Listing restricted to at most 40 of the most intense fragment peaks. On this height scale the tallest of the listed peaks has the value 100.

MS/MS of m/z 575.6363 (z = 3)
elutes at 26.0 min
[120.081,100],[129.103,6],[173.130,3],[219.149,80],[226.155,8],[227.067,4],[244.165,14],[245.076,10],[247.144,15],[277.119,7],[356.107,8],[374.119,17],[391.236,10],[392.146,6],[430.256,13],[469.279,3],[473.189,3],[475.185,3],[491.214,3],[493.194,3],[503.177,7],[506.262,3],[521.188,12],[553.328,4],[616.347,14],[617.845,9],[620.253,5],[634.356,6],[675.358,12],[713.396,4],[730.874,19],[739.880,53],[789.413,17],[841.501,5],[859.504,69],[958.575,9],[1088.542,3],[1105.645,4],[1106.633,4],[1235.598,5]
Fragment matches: 120.081 -> Imm-F, 219.149 -> a2+, 859.504 -> y7+, 739.880 -> y12++, 730.874 -> y12-H2O++, 789.413 -> y13++, 374.119 -> int EDE, 247.144 -> b2+, 244.165 -> y2+, 616.347 -> y5-H2O+, 430.256 -> y7++, 521.188 -> int EDEF, 675.358 -> y11++, 391.236 -> y3+, 245.076 -> int ED, 958.575 -> y8+, 617.845 -> y10++, 226.155 -> y2-H2O+, 356.107 -> int EDE-H2O, 277.119 -> int EF, 634.356 -> y5+, 392.146 -> int DEF, 129.103 -> y1-H2O+, 841.501 -> y7-H2O+, 620.253 -> b5+, 553.328 -> y9++, 713.396 -> int PKKDFP, 227.067 -> int ED-H2O, 1105.645 -> y9+, 491.214 -> b4+, 506.262 -> y4+, 469.279 -> int PKKD, 473.189 -> int VEDE
Candidate sequences: {"FVEDEFVPKKDFPK": "99%"}
Modifications: none; Formula: C83H121N17O23; Calculated monoisotopic mass: 1723.8821 Da; Precursor mass error: +2.9 ppm; Intensity explained: 95%; Backbone bonds with an ion: 11 of 13; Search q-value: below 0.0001; From protein: Large ribosomal subunit protein bL19 (rplS, F0RFA7); Location: 7-20; Measured neutral mass: 1723.887 Da; Residues the ladder does not order: P8-K9, P13-K14

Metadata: Species in the dataset: Cellulophaga lytica and Pseudosulfitobacter pseudonitzschiae. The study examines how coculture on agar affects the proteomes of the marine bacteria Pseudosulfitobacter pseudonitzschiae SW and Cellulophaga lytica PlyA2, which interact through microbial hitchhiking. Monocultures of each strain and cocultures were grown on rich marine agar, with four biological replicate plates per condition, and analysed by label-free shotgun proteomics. Recorded for this sample: material: cells from agar colonies; medium: RMAR agar (1.2% agar). The proteins had been digested by trypsin. Mass spectrometer: Orbitrap Exploris 480. Fragmentation method: HCD.